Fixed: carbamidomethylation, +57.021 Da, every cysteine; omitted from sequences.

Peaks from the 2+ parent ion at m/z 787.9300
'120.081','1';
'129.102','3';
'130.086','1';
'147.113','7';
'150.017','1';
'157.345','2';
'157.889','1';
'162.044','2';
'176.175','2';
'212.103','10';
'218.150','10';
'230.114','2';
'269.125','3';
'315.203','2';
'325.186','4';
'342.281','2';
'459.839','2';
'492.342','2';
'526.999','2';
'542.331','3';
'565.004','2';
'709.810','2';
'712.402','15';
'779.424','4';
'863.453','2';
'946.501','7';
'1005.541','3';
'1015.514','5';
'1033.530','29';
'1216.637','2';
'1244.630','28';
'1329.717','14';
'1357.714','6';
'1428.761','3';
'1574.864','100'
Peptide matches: {"ERVIVDFSSPNIAK": "high"}
Chemical formula: C70H115N19O22
Monoisotopic mass: 1573.8464 Da
Mass error: -0.6 ppm
Intensity explained: 91%
Cleavages seen: 6 of 13
Source protein: Probable arginine--tRNA ligase, cytoplasmic (LOC113497820, A0A7E5VYG1)
Position in protein: 214-227
Organism: Trichoplusia ni
Neutral mass: 1573.845 Da
Peak identities: immonium F = 120.081 | y1-H2O = 129.102 | y1-NH3 = 130.086 | y1 = 147.113 | internal PN = 212.103 | y2 = 218.150 | b2-NH3 = 269.125 | internal PNI = 325.186 | y5 = 542.331 | b6 = 712.402 | parent-NH3++ = 779.424 | y8 = 863.453 | b8 = 946.501 | a9 = 1005.541 | b9-H2O = 1015.514 | b9 = 1033.530 | a11 = 1216.637 | b11 = 1244.630 | a12 = 1329.717 | b12 = 1357.714 | b13 = 1428.761 | parent = 1574.864

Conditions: The study's record names Spodoptera frugiperda and Trichoplusia ni. The sample: strain: High Five; material: cells; extract: tryptic peptides, high pH reversed-phase prefractionated; method: MaxQuant Andromeda peak list, HCD FTMS. The enzyme used for digestion was trypsin. Charge deconvolution was applied to those fragments whose charge was readable.